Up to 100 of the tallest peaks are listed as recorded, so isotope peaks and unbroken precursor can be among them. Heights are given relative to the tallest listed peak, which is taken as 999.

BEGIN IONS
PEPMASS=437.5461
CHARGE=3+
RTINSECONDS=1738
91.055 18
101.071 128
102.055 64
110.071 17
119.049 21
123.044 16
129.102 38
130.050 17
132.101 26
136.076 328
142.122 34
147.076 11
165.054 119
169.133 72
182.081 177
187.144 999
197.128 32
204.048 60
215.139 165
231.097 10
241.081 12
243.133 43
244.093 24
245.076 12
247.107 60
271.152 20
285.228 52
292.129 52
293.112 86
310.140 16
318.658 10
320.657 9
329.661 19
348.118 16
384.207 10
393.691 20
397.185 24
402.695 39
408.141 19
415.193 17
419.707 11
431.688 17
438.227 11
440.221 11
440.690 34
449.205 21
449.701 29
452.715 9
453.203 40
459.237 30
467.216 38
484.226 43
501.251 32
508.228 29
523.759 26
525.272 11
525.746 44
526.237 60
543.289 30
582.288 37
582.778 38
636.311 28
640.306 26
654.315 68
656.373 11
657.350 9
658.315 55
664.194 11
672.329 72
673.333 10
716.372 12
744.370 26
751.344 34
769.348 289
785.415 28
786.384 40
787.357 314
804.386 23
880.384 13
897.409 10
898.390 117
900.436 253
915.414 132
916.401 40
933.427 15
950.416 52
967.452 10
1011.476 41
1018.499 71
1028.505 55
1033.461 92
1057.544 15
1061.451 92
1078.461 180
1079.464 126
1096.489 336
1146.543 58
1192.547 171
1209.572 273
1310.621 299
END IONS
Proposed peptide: TLEERKEDQY
How sure: 0.99
Elemental formula: C55H87N15O22
Theoretical neutral mass: 1309.6150 Da
Precursor mass error: +1.1 ppm
Bonds covered: 6 of 9
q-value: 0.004
Protein match: Biliverdin reductase A (BLVRA, P53004)
Organism: Homo sapiens
Precursor neutral mass: 1309.616 Da
Fragment ions: 187.144 [a2], 1096.489 [y8], 136.076 [Imm-Y], 1310.621 [precursor], 1209.572 [y9], 182.081 [y1], 1192.547 [y9-17], 215.139 [b2], 101.071 [Imm-Q], 293.112 [y2-17], 102.055 [Imm-E], 292.129 [y2-18], 950.416 [y7-17], 484.226 [y7(2+)], 243.133 [int. LE], 501.251 [b8(2+)], 197.128 [b2-18], 543.289 [int. EERK], 397.185 [int. EER-18], 244.093 [int. DQ], 408.141 [y3-17], 415.193 [int. EER], 310.140 [y2], 245.076 [int. ED], 419.707 [y6(2+)], 967.452 [y7]

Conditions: Source species: Homo sapiens. Conditions of this sample: extract: MHC class I immunoprecipitated peptides. Note that the peptides were measured with no protease digestion. Run on orbitrap.